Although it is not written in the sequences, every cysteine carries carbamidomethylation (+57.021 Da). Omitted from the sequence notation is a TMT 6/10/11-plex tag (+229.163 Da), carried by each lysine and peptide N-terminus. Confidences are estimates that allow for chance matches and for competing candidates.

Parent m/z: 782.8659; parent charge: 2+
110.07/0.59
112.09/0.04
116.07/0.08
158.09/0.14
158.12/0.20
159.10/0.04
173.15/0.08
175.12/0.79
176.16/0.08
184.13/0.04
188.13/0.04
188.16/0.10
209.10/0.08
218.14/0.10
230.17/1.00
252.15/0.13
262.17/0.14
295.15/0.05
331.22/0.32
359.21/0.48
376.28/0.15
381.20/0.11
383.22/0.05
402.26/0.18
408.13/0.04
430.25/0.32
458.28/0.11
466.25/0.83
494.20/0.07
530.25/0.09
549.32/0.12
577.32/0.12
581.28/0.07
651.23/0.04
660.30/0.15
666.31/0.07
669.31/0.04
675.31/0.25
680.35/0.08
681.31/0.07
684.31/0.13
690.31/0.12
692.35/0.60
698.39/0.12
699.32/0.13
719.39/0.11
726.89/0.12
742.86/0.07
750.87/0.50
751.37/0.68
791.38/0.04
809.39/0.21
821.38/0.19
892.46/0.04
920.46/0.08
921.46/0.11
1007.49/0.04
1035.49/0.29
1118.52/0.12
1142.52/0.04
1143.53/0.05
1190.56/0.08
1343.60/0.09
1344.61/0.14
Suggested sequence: EAFDEVDM[+15.9949]AHR
How sure: 99%
Molecular formula: C63[13C]4H102N17[15N]O23S; Precursor mass error: -1.1 ppm; Share of listed intensity explained: 70%; Bond coverage: 9 of 10; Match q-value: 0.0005; Species: Mus musculus; Neutral mass: 1563.717 Da; Residues the ladder does not order: A9-H10
Peaks accounted for:
110.07	H immonium
112.09	R-NH3 immonium
158.09	y1-NH3
175.12	y1
230.17	intact tag
295.15	y2-NH3
331.22	a1
359.21	b1
383.22	y3
402.26	a2
430.25	b2
466.25	y4-CH4SO
530.25	y4
549.32	a3
577.32	b3
581.28	y5-CH4SO
680.35	y6-CH4SO
692.35	b4
750.87	precursor-CH4SO(2+)
751.37	precursor-CH4SO(2+) isotope
809.39	y7-CH4SO
821.38	b5
892.46	a6
920.46	b6
1007.49	a7
1035.49	b7
1118.52	b8-CH4SO
1142.52	y10-CH4SO
1143.53	y10-CH4SO isotope

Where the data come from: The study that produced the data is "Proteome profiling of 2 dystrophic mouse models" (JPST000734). The sample analysed here came from Mus musculus. Recorded for this sample: strain: C57BL/6 background; material: tibialis anterior muscle; health: mixed: healthy and Duchenne muscular dystrophy models; time: 16 weeks of age; multiplexed genotypes: wild type, mdx, mdx52 (3 mice each); fraction: IEF fraction 34. Enzyme used for proteolysis: trypsin. Instrument = Q Exactive; fragmentation = HCD.